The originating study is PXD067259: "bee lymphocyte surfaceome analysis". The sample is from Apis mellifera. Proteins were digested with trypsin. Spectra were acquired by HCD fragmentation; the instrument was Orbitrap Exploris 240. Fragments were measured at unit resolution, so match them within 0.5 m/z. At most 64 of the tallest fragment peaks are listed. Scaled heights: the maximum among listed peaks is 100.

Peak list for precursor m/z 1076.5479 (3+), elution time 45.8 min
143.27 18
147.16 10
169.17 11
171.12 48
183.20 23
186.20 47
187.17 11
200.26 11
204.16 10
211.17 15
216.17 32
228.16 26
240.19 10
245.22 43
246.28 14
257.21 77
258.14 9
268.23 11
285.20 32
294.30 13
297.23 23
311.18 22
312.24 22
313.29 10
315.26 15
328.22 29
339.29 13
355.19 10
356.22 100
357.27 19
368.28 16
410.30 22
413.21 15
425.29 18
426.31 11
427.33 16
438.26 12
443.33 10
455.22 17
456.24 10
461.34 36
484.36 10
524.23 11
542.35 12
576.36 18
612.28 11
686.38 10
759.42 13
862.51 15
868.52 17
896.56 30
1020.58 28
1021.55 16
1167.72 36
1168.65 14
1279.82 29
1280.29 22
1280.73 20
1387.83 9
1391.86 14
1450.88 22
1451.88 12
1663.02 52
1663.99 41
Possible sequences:
- VAGQVSQPLTTAQFHPDGLIFGTGTQDSQVK - 0.99
PTMs: none
Molecular formula: C142H223N39O47
Calculated monoisotopic mass: 3226.6259 Da
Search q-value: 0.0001
Source protein: Pre-mRNA-processing factor 19 (408750, A0A7M7R4T2)
Protein's organism: Apis mellifera
Measured neutral mass: 3226.622 Da
Residues whose order the peaks leave open: V1-A2, G3-Q4, P8-D17, G18-I20, G22-T23, G24-Q26, S28-V30
Marked peaks:
y1: 147.16
y4: 461.34
y5: 576.36
y8: 862.51
y10: 1020.58
y11: 1167.72
y14: 1450.88
y24²⁺: 1279.82
y25³⁺: 896.56
b2: 171.12
b4: 356.22
b5: 455.22
b6: 542.35
y4-H2O: 443.33
y6-H2O: 686.38
b4-NH3: 339.29
b5-NH3: 438.26
b6-H2O: 524.23
a2: 143.27
a3: 200.26
a4: 328.22
a5: 427.33
b3 or y2-H2O: 228.16
b16 or y16: 1663.02
b4 13C: 357.27
y10 13C: 1021.55
y11 13C: 1168.65
y14 13C: 1451.88